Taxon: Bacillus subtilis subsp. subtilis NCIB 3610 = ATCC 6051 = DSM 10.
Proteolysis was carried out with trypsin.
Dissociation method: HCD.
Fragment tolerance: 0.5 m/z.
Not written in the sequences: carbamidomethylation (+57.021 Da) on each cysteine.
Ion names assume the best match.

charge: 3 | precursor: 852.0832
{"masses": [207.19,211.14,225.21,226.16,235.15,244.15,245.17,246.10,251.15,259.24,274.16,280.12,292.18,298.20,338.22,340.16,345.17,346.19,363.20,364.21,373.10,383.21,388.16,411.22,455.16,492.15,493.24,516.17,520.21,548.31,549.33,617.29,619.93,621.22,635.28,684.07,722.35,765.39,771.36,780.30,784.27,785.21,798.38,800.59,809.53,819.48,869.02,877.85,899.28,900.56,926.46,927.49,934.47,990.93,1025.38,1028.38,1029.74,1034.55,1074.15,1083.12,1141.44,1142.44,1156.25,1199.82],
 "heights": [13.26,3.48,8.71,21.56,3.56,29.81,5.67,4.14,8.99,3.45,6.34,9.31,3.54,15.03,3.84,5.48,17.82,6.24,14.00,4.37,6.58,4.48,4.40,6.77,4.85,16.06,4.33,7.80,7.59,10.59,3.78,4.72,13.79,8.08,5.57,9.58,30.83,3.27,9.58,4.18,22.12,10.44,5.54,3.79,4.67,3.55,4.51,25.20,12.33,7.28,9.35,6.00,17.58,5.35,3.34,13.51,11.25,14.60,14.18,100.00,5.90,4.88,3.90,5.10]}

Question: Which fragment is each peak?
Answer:
ion	m/z
y4	492.15
y5 +E	621.22
y6 +Y	784.27
y7 +D	899.28
y8 +E	1028.38
y9 +L	1141.44
y10++ +P	619.93
y12++ +YK	765.39
y14++ +HS	877.85
y18+++	722.35
y19++ +F	1156.25
y19+++	771.36
b3 +VGS	244.15
b3-H2O	226.16
b4-H2O	373.10
a4	363.20
y4 isotope	493.24
y6 isotope	785.21
y9 isotope	1142.44

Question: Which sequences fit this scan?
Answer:
#1 VGSFPSILHSYKPLEDYEGMER | 99%